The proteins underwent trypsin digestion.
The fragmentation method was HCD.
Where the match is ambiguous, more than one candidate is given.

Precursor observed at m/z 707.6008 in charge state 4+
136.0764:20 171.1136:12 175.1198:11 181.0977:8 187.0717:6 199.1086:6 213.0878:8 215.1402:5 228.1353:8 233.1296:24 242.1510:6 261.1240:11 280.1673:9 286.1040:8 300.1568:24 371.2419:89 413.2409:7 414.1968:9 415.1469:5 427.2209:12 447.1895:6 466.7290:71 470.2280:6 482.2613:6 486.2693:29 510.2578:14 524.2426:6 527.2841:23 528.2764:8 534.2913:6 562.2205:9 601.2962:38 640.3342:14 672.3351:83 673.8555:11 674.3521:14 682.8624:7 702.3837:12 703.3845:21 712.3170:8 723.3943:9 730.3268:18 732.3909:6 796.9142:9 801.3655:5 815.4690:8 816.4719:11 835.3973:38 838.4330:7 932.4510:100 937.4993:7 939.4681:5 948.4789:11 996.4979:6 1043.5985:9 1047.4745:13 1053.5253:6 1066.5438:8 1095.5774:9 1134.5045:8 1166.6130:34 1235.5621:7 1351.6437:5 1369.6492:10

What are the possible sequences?
- IGELNPEDKVAPTVETSDPYADDPVR (prob. 99%)

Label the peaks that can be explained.
932.4510 y8; 371.2419 y3; 672.3351 y6; 466.7290 y8²⁺; 835.3973 y7; 601.2962 y5; 1166.6130 b11; 486.2693 y4; 233.1296 int PY-CO; 300.1568 b3; 527.2841 b5; 136.0764 Imm-Y; 510.2578 b5-NH3; 640.3342 int PEDKVA; 674.3521 b13-NH3²⁺; 1047.4745 y9; 427.2209 int PTVE; 171.1136 b2; 673.8555 b13-H2O²⁺; 261.1240 int PY; 175.1198 y1; 562.2205 int PYADD; 796.9142 b15²⁺; 723.3943 b14-H2O²⁺; 1095.5774 b10; 414.1968 int GELN; 1134.5045 y10; 181.0977 int PT-H2O; 228.1353 int LN; 213.0878 int DP; 838.4330 b16-H2O²⁺; 413.2409 b4; 1235.5621 y11; 682.8624 b13²⁺; 187.0717 int GE; 524.2426 y9²⁺; 996.4979 b9; 199.1086 int PT; 732.3909 b14²⁺; 470.2280 int PEDK; 447.1895 int DPYA; 939.4681 b18-H2O²⁺